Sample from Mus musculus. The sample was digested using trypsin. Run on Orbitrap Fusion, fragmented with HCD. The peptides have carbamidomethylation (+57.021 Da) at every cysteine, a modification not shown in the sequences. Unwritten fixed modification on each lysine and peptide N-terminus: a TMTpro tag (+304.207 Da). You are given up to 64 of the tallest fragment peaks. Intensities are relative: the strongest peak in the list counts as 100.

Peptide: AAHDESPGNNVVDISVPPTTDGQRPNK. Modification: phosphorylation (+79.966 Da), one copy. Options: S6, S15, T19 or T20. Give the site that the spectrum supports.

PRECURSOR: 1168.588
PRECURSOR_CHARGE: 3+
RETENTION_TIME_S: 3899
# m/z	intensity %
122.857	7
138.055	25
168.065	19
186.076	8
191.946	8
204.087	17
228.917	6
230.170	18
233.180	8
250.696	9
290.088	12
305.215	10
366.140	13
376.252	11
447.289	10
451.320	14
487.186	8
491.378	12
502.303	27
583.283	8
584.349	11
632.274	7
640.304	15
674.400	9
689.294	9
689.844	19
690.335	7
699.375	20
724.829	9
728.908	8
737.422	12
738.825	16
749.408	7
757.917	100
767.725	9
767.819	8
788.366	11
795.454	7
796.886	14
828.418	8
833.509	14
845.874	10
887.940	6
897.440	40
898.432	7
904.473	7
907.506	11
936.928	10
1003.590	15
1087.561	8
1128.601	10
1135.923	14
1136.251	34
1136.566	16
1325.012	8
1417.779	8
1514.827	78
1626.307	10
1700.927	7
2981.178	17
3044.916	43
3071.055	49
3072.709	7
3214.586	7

The modification must be on S6, not on S15, to fit b11++ at 738.825, b12++ at 788.366 and y14++ at 907.506. The ion evidence from b11++ at 738.825, y11++ at 757.917 and y11 at 1514.827 matches a modified S6 and not a modification on T19. Judged by b11++ at 738.825, y11++ at 757.917 and y11 at 1514.827, the fit is to S6 and not to T20. The modified residue is S6: AAHDES[Phospho]PGNNVVDISVPPTTDGQRPNK.

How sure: 99%
Explained peaks:
- 451.32: y1
- 1003.59: y6
- 502.30: y6++
- 1417.78: y10
- 1514.83: y11
- 757.92: y11++
- 1700.93: y13
- 907.51: y14++
- 376.25: b1
- 447.29: b2
- 584.35: b3
- 699.38: b4
- 828.42: b5
- 632.27: b9++
- 689.29: b10++
- 738.83: b11++
- 788.37: b12++
- 845.87: b13++
- 749.41: y11-NH3++
- 897.44: b6-H3PO4
- 583.28: b9-H3PO4++
- 640.30: b10-H3PO4++
- 689.84: b11-H3PO4++
- 796.89: b13-H3PO4++
- 936.93: b15-H2O++
- 1135.92: prec-H3PO4+++
- 305.22: tag ion
- 1136.25: prec-H3PO4+++ M+1